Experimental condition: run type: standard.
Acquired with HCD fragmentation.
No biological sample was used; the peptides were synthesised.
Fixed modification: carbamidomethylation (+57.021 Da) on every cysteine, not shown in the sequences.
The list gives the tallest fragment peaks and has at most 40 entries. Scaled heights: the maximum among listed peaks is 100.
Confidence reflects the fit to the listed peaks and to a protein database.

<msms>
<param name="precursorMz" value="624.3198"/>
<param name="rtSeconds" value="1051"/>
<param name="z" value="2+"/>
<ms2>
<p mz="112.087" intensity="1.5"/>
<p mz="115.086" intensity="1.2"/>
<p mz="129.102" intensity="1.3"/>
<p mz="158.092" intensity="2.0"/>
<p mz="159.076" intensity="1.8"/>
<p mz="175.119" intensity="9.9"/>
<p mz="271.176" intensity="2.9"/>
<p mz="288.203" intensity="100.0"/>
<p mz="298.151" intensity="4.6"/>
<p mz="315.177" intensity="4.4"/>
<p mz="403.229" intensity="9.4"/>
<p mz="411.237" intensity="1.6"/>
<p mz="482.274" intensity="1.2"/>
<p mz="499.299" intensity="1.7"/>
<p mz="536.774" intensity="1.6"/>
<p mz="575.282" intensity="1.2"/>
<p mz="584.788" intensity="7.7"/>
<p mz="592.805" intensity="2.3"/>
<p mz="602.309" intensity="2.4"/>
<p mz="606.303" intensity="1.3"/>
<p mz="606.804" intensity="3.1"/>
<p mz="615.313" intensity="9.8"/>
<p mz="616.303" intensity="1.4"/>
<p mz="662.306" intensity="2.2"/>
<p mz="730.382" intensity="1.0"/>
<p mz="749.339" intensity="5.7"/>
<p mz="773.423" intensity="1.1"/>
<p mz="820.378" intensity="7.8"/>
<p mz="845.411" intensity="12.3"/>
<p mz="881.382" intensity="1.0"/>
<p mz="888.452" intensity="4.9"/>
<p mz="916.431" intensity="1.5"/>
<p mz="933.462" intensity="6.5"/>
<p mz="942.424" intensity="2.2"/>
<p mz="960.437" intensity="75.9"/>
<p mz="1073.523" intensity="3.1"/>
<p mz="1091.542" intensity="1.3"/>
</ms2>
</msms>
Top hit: GTRLASSGDDLR
Probability: 0.99
Modified residues: none
Formula: C49H86N18O20
Calculated monoisotopic mass: 1246.6266 Da
Intensity explained: 90%
Bond coverage: 10 of 11
Measured neutral mass: 1246.625 Da
Peak assignments: Imm-R-NH3 (112.087), y_1-NH3 (158.092), b_2 (159.076), y_1 (175.119), y_2-NH3 (271.176), y_2 (288.203), b_3-NH3 (298.151), b_3 (315.177), y_3 (403.229), b_4-NH3 (411.237), b_5-NH3 (482.274), b_5 (499.299), y_10-NH3^2 (536.774), y_5 (575.282), precursor-H2O^2 (615.313), y_6 (662.306), b_8 (730.382), y_7 (749.339), y_8 (820.378), b_9 (845.411), y_9-NH3 (916.431), y_9 (933.462), b_10-H2O (942.424), b_10 (960.437), b_11 (1073.523)